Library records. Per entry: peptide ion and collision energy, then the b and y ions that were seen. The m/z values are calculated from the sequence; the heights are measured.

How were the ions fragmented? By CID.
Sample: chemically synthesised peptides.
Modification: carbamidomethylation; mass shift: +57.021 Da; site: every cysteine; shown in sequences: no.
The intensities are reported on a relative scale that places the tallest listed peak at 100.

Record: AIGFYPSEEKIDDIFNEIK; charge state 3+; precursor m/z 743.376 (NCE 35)
242.150	2	b3
252.145	1	y4++
260.197	1	y2
382.221	1	y6++
389.218	4	b4
389.239	4	y3
497.248	1	y8++
503.282	1	y4
552.282	7	b5
561.777	1	b10++
618.319	2	b11++
649.334	1	b6
650.351	3	y5
675.832	1	b12++
682.359	10	y11++
733.346	1	b13++
736.366	1	b7
746.880	1	y12++
763.435	2	y6
790.396	2	y13++
863.422	1	b15++
865.409	1	b8
878.462	2	y7
984.965	2	b17++
993.988	10	y16++
1022.499	100	y17++
1079.041	1	y18++
1106.573	1	y9
1122.547	1	b10
1234.668	1	y10
1235.631	1	b11
1350.658	1	b12
1363.710	1	y11
1465.685	1	b13
1578.769	1	b14
1579.785	1	y13
1676.838	1	y14

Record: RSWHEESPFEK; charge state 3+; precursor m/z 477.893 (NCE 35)
147.113	16	y1
212.116	2	y3++
244.140	8	b2
260.642	16	y4++
276.155	12	y2
284.143	82	b4++
304.158	6	y5++
348.664	89	b5++
368.679	1	y6++
413.186	85	b6++
423.224	12	y3
430.220	16	b3
433.201	9	y7++
456.702	78	b7++
501.730	18	y8++
505.228	29	b8++
520.277	48	y4
567.279	100	b4
578.762	63	b9++
594.770	5	y9++
607.309	61	y5
638.286	5	y10++
643.283	77	b10++
696.321	13	b5
736.351	70	y6
825.364	15	b6
865.394	56	y7
912.396	30	b7
1002.453	1	y8
1009.449	1	b8
1156.517	1	b9
1188.532	1	y9
1275.564	1	y10
1285.560	1	b10

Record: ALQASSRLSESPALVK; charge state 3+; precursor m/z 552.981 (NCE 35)
180.136	1	y3++
185.128	8	b2
246.181	2	y2
264.181	1	y5++
307.697	2	y6++
313.187	10	b3
357.698	7	b7++
359.265	1	y3
372.219	1	y7++
384.224	7	b4
414.240	9	b8++
415.735	4	y8++
430.302	2	y4
457.756	8	b9++
471.256	6	b5
472.277	4	y9++
522.278	11	b10++
527.355	9	y5
558.288	1	b6
565.794	2	b11++
593.843	9	y11++
614.320	10	b12++
614.387	10	y6
637.359	37	y12++
649.839	3	b13++
672.878	86	y13++
714.389	5	b7
736.907	100	y14++
743.430	12	y7
755.915	5	b15++
793.449	1	y15++
827.473	3	b8
830.462	10	y8
914.505	1	b9
943.546	1	y9
1043.548	1	b10
1099.647	1	y10
1130.580	1	b11

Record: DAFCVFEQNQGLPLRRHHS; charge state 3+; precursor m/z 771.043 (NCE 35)
243.109	1	y2
334.140	4	b3
346.689	1	y5++
380.168	1	y3
403.231	4	y6++
451.757	8	y7++
494.170	4	b4
508.299	2	y8++
536.269	1	y4
536.810	5	y9++
593.239	6	b5
600.839	4	y10++
657.861	11	y11++
692.370	4	y5
721.890	12	y12++
740.307	7	b6
786.411	23	y13++
805.454	2	y6
859.945	100	y14++
869.350	2	b7
888.430	2	b15++
902.507	2	y7
909.480	56	y15++
966.481	2	b16++
989.495	48	y16++
997.408	2	b8
1015.591	1	y8
1035.010	4	b17++
1063.029	9	y17++
1072.612	1	y9
1098.548	1	y18++
1103.540	3	b18++
1111.451	1	b9
1200.671	1	y10
1239.510	1	b10
1296.531	1	b11
1314.714	1	y11
1409.615	1	b12
1442.772	1	y12

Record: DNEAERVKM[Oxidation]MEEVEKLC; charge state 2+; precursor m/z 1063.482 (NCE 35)
359.120	1	b3
420.228	4	y3
430.157	1	b4
471.736	1	b8++
519.236	1	y8++
545.253	1	b9++
549.270	7	y4
559.199	2	b5
648.339	4	y5
706.335	1	y11++
715.301	4	b6
739.816	3	b12++
777.381	6	y6
784.386	7	y12++
789.350	6	b13++
814.369	9	b7
848.907	6	y13++
853.872	11	b14++
884.426	12	y14++
906.424	5	y7
917.919	42	b15++
942.464	62	b8
948.947	15	y15++
974.461	100	b16++
1005.968	81	y16++
1037.464	12	y8
1089.499	7	b9
1184.500	6	y9
1220.540	5	b10
1312.595	2	y10
1349.582	6	b11
1411.663	1	y11
1478.625	5	b12
1567.764	1	y12
1577.693	10	b13
1706.736	6	b14
1834.831	1	b15
1947.915	1	b16

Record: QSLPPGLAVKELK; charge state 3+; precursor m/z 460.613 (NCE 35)
147.113	3	y1
195.123	1	y3++
216.098	2	b2
259.171	1	y4++
260.197	36	y2
308.705	3	y5++
329.182	3	b3
344.224	7	y6++
389.239	10	y3
400.766	4	y7++
426.235	1	b4
429.276	9	y8++
477.803	24	y9++
496.300	1	b10++
517.334	7	y4
523.287	1	b5
526.329	100	y10++
560.822	8	b11++
580.309	1	b6
582.871	20	y11++
616.403	6	y5
617.364	9	b12++
626.387	14	y12++
687.440	5	y6
693.393	1	b7
764.430	1	b8
800.524	1	y7
857.545	1	y8
863.499	1	b9
954.598	1	y9
1051.651	1	y10